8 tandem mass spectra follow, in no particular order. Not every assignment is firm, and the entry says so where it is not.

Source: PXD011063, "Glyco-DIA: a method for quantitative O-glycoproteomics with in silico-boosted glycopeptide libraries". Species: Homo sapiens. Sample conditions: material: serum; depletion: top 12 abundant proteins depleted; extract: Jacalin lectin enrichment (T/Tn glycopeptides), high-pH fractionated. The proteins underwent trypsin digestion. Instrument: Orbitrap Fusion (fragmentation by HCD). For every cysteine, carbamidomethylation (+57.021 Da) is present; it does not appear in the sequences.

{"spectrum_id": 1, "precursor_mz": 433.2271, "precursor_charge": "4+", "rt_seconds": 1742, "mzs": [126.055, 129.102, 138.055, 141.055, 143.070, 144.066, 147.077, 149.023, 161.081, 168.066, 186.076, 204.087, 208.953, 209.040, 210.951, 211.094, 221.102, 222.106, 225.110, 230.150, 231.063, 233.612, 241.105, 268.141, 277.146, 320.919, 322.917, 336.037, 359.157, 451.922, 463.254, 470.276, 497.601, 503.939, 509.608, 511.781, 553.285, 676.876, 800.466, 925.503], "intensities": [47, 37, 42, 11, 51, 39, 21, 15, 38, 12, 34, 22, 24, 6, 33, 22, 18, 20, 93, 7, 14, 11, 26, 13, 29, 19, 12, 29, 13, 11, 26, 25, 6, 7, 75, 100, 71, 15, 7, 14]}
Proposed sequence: no reliable match

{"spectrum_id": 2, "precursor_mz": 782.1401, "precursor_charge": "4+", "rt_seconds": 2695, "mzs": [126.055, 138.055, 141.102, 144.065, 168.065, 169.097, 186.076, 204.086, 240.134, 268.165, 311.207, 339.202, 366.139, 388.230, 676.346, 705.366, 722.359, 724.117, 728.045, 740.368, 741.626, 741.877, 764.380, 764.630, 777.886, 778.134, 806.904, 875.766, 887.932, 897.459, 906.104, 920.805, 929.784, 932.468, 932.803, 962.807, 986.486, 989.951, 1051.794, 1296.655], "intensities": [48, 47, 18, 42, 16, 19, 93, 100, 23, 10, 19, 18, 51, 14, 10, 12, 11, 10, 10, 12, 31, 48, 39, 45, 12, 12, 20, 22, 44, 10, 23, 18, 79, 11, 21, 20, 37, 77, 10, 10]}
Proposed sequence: unassigned

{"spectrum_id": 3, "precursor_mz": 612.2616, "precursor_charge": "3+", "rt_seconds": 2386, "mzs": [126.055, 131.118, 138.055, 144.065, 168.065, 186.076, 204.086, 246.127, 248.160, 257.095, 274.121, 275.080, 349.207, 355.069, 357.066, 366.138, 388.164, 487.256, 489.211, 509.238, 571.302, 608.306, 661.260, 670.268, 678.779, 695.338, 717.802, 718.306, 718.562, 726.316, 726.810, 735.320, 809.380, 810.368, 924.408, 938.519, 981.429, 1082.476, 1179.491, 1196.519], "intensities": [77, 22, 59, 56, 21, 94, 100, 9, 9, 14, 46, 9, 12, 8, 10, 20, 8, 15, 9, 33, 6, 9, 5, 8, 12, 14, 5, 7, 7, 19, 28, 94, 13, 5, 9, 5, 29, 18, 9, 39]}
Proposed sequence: LCNTGDNSVCTTK and O-linked sugar of composition HexNAc1Hex1 (+365.132 Da), position not fixed by the fragments (high, 90%)
Identified fragments:
ion	m/z
oxonium HexNAc fragment	138.055
oxonium HexNAc fragment	144.065
oxonium HexNAc-2H2O	168.065
oxonium HexNAc-H2O	186.076
oxonium HexNAc	204.086
a2	246.127
y2	248.160
b2	274.121
int CN	275.080
y3	349.207
oxonium HexHexNAc	366.138
b3	388.164
b4	489.211
y4	509.238
y5	608.306
b6	661.260
y12-NH3²⁺	670.268
y12²⁺	678.779
y6	695.338
Y0²⁺	735.320
y7	809.380
y8	924.408
y9	981.429
y10	1082.476
y11-NH3	1179.491
y11	1196.519

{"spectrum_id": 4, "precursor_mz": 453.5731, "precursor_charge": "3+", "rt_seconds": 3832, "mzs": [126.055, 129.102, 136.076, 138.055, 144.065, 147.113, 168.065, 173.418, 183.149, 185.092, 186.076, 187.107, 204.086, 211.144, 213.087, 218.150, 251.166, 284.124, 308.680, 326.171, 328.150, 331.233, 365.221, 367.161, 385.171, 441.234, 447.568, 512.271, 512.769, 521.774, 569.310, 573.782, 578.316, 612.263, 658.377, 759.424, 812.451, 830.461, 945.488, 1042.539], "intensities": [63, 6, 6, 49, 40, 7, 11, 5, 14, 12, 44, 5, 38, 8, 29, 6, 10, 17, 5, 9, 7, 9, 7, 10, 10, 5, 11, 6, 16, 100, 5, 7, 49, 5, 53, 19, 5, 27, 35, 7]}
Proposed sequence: LPDATPTELAK and O-linked sugar of composition HexNAc1 (+203.079 Da), position not fixed by the fragments (high, 90%)
Identified fragments:
ion	m/z
y1-H2O	129.102
oxonium HexNAc fragment	138.055
oxonium HexNAc fragment	144.065
y1	147.113
oxonium HexNAc-2H2O	168.065
a2	183.149
int PD-CO	185.092
oxonium HexNAc-H2O	186.076
oxonium HexNAc	204.086
b2	211.144
int PD	213.087
y2	218.150
int PDA	284.124
b3	326.171
int PTE	328.150
y3	331.233
int PDAT	385.171
int PTEL	441.234
int PTELA	512.271
y10-H2O²⁺	512.769
y10²⁺	521.774
Y0²⁺	578.316
y6	658.377
y7	759.424
y8-H2O	812.451
y8	830.461
y9	945.488
y10	1042.539

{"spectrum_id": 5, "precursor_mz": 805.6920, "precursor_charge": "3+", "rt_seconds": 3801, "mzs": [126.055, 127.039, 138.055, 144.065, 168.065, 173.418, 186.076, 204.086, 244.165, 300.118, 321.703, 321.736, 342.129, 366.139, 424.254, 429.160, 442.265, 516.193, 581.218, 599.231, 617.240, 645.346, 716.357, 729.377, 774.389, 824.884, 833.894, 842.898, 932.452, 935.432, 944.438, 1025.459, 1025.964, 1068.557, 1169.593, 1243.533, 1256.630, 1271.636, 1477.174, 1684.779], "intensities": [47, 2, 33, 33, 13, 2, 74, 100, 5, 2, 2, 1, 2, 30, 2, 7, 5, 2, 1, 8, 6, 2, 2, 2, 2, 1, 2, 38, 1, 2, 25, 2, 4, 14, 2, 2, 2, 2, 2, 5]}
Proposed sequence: SPDESTPELSAEPTPK with O-linked sugar of composition HexNAc2Hex2 (+730.264 Da) (unlocalised) (high, 90%)
Identified fragments:
ion	m/z
oxonium HexNAc fragment	138.055
oxonium HexNAc fragment	144.065
oxonium HexNAc-2H2O	168.065
oxonium HexNAc-H2O	186.076
oxonium HexNAc	204.086
y2	244.165
b3	300.118
int PDE	342.129
oxonium HexHexNAc	366.139
y4-H2O	424.254
b4	429.160
y4	442.265
b5	516.193
b6-H2O	599.231
b6	617.240
y7	729.377
Y0²⁺	842.898
Y1²⁺	944.438
y10	1068.557
y11	1169.593
b12	1243.533
y12	1256.630
Y0	1684.779

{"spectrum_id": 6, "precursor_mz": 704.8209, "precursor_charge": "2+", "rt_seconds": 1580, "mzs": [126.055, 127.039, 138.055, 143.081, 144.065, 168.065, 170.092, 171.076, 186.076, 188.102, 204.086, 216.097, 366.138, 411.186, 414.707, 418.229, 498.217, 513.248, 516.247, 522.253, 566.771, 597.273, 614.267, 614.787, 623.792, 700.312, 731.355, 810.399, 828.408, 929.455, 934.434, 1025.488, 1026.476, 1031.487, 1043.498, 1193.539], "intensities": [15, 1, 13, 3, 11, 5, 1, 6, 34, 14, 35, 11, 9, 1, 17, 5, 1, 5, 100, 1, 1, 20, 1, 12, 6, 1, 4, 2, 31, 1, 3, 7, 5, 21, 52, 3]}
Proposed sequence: NTPPTDSPSK + O-linked sugar of composition HexNAc1Hex1 (+365.132 Da) (site open) (high, 90%)
Identified fragments:
ion	m/z
oxonium HexNAc fragment	138.055
oxonium HexNAc fragment	144.065
oxonium HexNAc-2H2O	168.065
oxonium HexNAc-H2O	186.076
a2	188.102
oxonium HexNAc	204.086
b2	216.097
oxonium HexHexNAc	366.138
int PPTD	411.186
y8²⁺	414.707
y4	418.229
int PPTDS	498.217
Y0²⁺	522.253
Y1²⁺	623.792
y7	731.355
y8-H2O	810.399
y8	828.408
y9	929.455
Y0	1043.498

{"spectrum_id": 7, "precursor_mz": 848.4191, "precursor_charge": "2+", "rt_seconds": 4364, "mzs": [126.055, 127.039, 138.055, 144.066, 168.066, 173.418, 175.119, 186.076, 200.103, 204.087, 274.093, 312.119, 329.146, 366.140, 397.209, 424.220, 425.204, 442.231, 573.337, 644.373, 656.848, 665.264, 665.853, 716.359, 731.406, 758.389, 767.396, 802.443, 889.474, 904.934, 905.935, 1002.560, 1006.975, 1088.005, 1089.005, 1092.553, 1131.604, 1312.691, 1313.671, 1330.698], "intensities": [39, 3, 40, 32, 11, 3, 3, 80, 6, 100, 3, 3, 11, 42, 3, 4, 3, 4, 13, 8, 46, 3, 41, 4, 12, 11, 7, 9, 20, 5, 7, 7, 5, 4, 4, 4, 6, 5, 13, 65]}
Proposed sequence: QAEISASAPTSLR plus O-linked sugar of composition HexNAc1Hex1 (+365.132 Da), site not determined (high, 90%)
Identified fragments:
ion	m/z
oxonium HexNAc fragment	138.055
oxonium HexNAc fragment	144.066
oxonium HexNAc-2H2O	168.066
y1	175.119
oxonium HexNAc-H2O	186.076
b2	200.103
oxonium HexNAc	204.087
b3-NH3	312.119
b3	329.146
oxonium HexHexNAc	366.140
b4-H2O	424.220
b4-NH3	425.204
b4	442.231
y5	573.337
y6	644.373
Y0²⁺	665.853
y7	731.406
Y1²⁺	767.396
y8	802.443
y9	889.474
y10	1002.560
y11	1131.604
Y0	1330.698

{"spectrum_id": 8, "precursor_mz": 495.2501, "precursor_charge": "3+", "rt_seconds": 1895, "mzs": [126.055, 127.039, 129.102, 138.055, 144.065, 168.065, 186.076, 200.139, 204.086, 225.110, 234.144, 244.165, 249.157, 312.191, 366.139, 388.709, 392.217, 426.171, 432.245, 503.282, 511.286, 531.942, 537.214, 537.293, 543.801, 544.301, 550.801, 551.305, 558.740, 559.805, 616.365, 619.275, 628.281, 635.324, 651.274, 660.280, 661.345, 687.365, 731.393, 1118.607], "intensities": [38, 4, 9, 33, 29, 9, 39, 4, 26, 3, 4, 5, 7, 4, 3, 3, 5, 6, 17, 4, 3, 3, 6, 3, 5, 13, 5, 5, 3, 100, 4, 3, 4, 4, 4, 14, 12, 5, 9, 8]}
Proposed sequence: TSAKDLAPTSK with O-linked sugar of composition HexNAc1Hex1 (+365.132 Da); the site is not settled (high, 90%)
Identified fragments:
ion	m/z
y1-H2O	129.102
oxonium HexNAc fragment	138.055
oxonium HexNAc fragment	144.065
oxonium HexNAc-2H2O	168.065
oxonium HexNAc-H2O	186.076
int AK	200.139
oxonium HexNAc	204.086
y2	234.144
oxonium HexHexNAc	366.139
y4	432.245
y5	503.282
Y0²⁺	559.805
y6	616.365
Y1²⁺	661.345
b7	687.365
y7	731.393
Y0	1118.607